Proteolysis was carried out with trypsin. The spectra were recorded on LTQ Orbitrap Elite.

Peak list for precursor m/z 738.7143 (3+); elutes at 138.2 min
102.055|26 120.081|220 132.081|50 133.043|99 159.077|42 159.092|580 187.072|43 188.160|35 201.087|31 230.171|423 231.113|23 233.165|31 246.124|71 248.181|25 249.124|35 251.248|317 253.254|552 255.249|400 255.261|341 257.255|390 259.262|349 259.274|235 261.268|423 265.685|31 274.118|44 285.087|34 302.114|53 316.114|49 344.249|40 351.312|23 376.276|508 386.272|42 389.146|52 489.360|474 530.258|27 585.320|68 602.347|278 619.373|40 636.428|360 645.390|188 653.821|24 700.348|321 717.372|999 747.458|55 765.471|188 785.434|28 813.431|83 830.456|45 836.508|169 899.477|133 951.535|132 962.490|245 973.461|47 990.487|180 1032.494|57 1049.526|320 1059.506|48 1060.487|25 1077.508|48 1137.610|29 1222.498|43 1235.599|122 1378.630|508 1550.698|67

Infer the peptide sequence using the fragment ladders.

Neutral mass 2213.121 Da (precursor m/z 738.7143, 3+).

The y series is read from the C-terminus and starts from water plus a proton (19.018):
y1 376.276: +357.258 = K(+229.16)
y2 489.360: +113.084 = L/I
y3 636.428: +147.068 = F
y4 765.471: +129.043 = E
y5 836.508: +71.037 = A
y6 951.535: +115.027 = D
y7 1137.610: +186.075 = W
Delta mass, final y ion to intact peptide (MH+): 1076.52 = an unresolved gap

b-ion ladder, read starting at the N-terminus, from a single proton (1.007):
b1 386.272: +385.265 = R with the terminal +229.16
b3 602.347: +216.075 = a gap that fits D + T, or E + S (order open)
b4 717.372: +115.025 = D
b5 830.456: +113.084 = L/I
b6 990.487: +160.031 = C(+57.02)
b 1378.630: +388.143 = an unresolved gap

Across the two ladders, b 990.487 to the complement of y 1137.610: 87.04 = S

Result: [TMT6plex]-R{216.075}DLC[Carbamidomethyl]SWDAEFLK[TMT6plex], incomplete where a mass is shown. Mass does not tell L from I, so L stands for either.

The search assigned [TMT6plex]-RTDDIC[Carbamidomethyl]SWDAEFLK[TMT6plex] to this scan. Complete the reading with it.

TD accounts for the 216.075 gap (calc. 216.075).
Its calculated mass is 2213.119 Da, and the precursor gives 2213.121.

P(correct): 99%
Annotated peaks:
imm. E	102.055
imm. F	120.081
imm. C(cam)	133.043
int DA-CO	159.077
imm. W	159.092
int DA	187.072
int AE	201.087
whole tag	230.171
int SW-CO	246.124
int SW	274.118
int WD	302.114
int DAE	316.114
y1	376.276
b1	386.272
int DIC[Carbamidomethyl]	389.146
y2	489.360
b7-H2O 2+	530.258
b3-NH3	585.320
b3	602.347
y3	636.428
b4-NH3	700.348
b4	717.372
y4-H2O	747.458
y4	765.471
b5-NH3	813.431
b5	830.456
y5	836.508
y6	951.535
a6	962.490
b6-NH3	973.461
b6	990.487
b7-H2O	1059.506
b7-NH3	1060.487
y7	1137.610
b9	1378.630